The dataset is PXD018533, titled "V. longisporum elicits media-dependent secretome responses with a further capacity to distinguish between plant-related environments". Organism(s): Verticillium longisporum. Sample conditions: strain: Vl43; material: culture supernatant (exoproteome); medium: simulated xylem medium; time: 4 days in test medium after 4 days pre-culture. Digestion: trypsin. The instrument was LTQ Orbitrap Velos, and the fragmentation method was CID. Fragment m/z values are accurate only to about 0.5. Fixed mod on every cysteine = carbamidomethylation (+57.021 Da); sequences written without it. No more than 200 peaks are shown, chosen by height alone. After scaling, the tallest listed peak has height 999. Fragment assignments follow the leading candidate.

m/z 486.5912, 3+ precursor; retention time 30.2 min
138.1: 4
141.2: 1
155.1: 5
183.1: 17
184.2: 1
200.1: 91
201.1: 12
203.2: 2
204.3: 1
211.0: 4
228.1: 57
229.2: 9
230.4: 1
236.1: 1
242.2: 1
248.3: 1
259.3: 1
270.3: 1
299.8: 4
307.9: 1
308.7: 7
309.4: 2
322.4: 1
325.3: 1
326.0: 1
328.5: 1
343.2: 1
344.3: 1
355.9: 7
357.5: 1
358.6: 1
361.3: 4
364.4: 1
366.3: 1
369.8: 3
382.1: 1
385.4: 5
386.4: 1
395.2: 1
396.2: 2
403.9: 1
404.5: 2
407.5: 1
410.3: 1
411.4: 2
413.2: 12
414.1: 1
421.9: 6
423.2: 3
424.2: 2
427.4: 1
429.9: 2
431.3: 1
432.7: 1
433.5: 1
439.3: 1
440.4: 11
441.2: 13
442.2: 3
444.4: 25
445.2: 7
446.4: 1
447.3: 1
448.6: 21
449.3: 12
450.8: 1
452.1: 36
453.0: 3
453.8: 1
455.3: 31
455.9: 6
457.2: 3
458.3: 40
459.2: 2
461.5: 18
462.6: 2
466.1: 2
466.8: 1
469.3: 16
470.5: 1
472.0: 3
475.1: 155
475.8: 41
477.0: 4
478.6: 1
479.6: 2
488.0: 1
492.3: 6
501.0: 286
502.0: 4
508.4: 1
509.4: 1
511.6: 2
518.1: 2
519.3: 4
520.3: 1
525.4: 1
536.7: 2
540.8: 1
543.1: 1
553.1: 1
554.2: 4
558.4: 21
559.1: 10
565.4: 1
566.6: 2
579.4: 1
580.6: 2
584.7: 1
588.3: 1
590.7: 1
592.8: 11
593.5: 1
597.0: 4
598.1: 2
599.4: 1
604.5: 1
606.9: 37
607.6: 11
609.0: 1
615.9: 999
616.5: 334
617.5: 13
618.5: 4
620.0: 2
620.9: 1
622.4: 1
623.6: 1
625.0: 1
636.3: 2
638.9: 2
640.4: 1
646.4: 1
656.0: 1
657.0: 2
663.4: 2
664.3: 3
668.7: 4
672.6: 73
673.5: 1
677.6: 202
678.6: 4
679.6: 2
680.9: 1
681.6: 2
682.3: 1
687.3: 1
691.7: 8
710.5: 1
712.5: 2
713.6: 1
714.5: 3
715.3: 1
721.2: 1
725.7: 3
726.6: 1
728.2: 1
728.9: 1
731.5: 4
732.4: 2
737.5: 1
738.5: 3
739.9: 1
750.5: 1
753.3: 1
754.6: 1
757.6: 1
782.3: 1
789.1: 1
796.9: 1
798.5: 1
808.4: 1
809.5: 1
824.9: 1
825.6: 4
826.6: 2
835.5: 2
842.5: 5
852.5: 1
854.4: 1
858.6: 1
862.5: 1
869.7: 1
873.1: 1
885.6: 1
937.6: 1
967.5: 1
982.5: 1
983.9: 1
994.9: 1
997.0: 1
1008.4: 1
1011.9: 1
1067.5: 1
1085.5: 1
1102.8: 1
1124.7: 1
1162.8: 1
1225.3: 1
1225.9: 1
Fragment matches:
a2 200.1
b2 228.1
y12 3+ 448.6
b4 458.3
b4 13C 459.2
y9 2+ 501.0
y10 2+ 558.4
y11-H2O 2+ 606.9
y11 2+ 615.9
y6 616.5
y6 13C 617.5
y12 2+ 672.6
Peptide candidates: {"NLN(deam)DIRDPGTLTK": "probable"}
Chemical formula: C61H104N18O23
Precursor error: -0.3 ppm
Cleavages seen: 5 of 12
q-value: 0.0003
Measured neutral mass: 1456.752 Da
Residues the ladder does not order: I5-D7, P8-K13